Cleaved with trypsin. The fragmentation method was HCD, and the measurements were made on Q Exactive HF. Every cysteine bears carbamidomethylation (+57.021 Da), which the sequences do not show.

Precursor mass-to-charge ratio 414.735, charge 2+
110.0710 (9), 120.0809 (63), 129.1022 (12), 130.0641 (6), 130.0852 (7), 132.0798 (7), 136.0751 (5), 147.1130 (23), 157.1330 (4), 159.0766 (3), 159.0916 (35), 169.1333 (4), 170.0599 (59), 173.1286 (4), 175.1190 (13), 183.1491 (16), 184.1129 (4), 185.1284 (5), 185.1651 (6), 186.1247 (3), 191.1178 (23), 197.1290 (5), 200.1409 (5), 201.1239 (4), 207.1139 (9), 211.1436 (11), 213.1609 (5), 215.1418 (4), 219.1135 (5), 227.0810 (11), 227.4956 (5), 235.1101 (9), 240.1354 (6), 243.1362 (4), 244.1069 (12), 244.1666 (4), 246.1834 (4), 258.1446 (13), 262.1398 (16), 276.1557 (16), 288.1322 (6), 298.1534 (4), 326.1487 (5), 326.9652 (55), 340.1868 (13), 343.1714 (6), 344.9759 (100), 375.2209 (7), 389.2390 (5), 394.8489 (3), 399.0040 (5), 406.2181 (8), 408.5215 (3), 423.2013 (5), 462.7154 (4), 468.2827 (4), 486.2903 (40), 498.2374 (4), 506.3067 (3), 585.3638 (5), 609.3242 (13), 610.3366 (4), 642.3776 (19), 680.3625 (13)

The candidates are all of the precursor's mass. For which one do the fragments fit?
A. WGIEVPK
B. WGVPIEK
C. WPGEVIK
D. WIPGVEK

It is B, WGVPIEK.

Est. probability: 0.99
Ion assignments: 147.1130 (y1) | 276.1557 (y2) | 389.2390 (y3) | 486.2903 (y4) | 585.3638 (y5) | 642.3776 (y6) | 244.1069 (b2) | 343.1714 (b3) | 129.1022 (y1-H2O) | 130.0852 (y1-NH3) | 258.1446 (y2-H2O) | 468.2827 (y4-H2O) | 406.2181 (precursor-NH3++) | 340.1868 (int(PIE)) | 159.0916 (W immonium)